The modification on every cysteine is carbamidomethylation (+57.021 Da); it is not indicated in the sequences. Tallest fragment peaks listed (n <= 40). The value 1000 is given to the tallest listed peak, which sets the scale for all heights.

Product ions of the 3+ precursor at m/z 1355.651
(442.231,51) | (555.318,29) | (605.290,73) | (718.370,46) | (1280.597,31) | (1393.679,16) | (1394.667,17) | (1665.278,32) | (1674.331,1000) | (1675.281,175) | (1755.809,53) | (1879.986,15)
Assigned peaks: 555.318 [b6], 718.370 [b7], 1280.597 [y11], 1393.679 [y12], 1665.278 [y30-17^2]
Top candidate: IGIEAAYPPFAFKQPDGSIAGFDYDIGNALCEEMKTK with an M+1 precursor
Confidence in the match: tentative
Next best: IGIEAAYPPFAFKQ[+0.9840]PDGSIAGFDYDIGNALCEEMKTK (speculative)
Either deamidation, or the instrument picked a heavier isotope.

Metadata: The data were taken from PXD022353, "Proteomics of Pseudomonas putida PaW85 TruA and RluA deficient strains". Sample organism: Pseudomonas putida KT2440. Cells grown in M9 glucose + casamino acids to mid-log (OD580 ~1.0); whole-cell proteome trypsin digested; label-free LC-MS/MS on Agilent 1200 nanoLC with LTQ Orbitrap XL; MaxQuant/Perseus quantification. Digest: trypsin. The mass spectrometer used for acquisition was LTQ Orbitrap XL.